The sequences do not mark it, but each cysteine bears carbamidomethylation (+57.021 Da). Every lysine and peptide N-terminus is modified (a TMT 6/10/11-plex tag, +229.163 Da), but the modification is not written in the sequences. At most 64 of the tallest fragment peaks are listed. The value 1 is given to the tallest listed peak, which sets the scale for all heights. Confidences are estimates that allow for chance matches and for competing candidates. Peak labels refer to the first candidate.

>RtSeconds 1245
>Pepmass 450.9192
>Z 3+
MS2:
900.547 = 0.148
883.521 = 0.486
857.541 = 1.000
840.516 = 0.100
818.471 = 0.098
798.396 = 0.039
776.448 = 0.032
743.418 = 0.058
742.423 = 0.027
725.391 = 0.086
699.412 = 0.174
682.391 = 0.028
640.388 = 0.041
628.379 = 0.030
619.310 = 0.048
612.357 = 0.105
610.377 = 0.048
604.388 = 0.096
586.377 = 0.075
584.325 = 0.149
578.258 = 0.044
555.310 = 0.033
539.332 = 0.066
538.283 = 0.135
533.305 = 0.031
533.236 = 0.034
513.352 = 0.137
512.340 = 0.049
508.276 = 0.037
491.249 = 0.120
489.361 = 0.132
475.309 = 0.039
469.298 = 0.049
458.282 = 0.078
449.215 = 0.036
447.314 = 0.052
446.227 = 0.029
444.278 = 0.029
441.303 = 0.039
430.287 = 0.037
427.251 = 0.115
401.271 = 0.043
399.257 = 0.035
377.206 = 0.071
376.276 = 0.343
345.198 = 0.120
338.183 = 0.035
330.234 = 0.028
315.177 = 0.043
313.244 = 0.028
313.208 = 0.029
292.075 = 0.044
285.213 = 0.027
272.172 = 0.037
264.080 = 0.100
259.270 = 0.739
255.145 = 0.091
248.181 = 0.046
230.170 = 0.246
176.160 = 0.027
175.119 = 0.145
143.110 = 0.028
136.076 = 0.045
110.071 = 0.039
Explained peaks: 376.276 is y1 | 489.361 is y2 | 604.388 is y3 | 377.206 is b1 | 491.249 is b2 | 619.310 is b3 | 586.377 is y3-H2O | 427.251 is b2-CH4SO | 555.310 is b3-CH4SO | 798.396 is b5-CH4SO | 230.170 is whole tag
Candidate: M[Oxidation]NQQDIK
Chance of being right: 90%
PTMs: oxidation on M1
Chemical formula: C51[13C]8H101N13[15N]2O18S
Backbone bonds with an ion: 6 of 6
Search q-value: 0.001
Protein: General stress protein 26 (ydaG, P80238)
Position in protein: 1-7
Organism: Bacillus subtilis

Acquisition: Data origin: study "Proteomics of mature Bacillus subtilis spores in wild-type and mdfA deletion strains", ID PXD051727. Sample organism: Bacillus subtilis PY79. Sample details: strain: PY79; material: mature spores; extract: high pH reversed-phase peptide fraction; fraction: 2. Digestion was done with trypsin. Measured on Orbitrap Fusion.